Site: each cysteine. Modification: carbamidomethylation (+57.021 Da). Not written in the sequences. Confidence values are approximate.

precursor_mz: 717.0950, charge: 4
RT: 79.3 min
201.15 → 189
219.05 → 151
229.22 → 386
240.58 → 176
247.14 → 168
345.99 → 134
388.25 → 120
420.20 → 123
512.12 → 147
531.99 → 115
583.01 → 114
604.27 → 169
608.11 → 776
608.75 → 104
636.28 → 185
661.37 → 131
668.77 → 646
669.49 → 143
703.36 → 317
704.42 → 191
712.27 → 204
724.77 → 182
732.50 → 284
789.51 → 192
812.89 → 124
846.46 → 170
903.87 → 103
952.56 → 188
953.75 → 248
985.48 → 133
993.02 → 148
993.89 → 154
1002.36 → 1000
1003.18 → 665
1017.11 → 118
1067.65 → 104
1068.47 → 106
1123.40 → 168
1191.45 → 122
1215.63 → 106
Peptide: VEGTVDMMPTDLIYHTYLGEDGRPR, probability 90%
Calculated monoisotopic mass: 2864.3473 Da | Precursor mass error: +1.2 ppm | Matched intensity: 40% | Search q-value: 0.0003
What each peak is:
201.15 → 189 a2
219.05 → 151 ?
229.22 → 386 b2
240.58 → 176 ?
247.14 → 168 ?
345.99 → 134 ?
388.25 → 120 ?
420.20 → 123 ?
512.12 → 147 ?
531.99 → 115 y9^2+
583.01 → 114 ?
604.27 → 169 ?
608.11 → 776 ?
608.75 → 104 ?
636.28 → 185 y16^3+ or b12-18^2+
661.37 → 131 ?
668.77 → 646 y17^3+
669.49 → 143 ?
703.36 → 317 ?
704.42 → 191 ?
712.27 → 204 y18^3+ or y6-17
724.77 → 182 ?
732.50 → 284 y12^2+ or b7
789.51 → 192 ?
812.89 → 124 ?
846.46 → 170 ?
903.87 → 103 ?
952.56 → 188 ?
953.75 → 248 y16^2+
985.48 → 133 ?
993.02 → 148 y17-18^2+
993.89 → 154 ?
1002.36 → 1000 y17^2+
1003.18 → 665 ?
1017.11 → 118 ?
1067.65 → 104 y18^2+
1068.47 → 106 ?
1123.40 → 168 ?
1191.45 → 122 b21^2+
1215.63 → 106 ?

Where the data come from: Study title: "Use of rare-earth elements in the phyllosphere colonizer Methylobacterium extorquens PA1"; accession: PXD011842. Sampled organism(s): Methylorubrum extorquens PA1. The sample: strain: PA1; material: bacterial cells. The proteins had been digested by trypsin. For these measurements the instrument was Orbitrap Fusion and fragmentation was done by HCD. The fragment scans are low resolution (about ±0.5 m/z).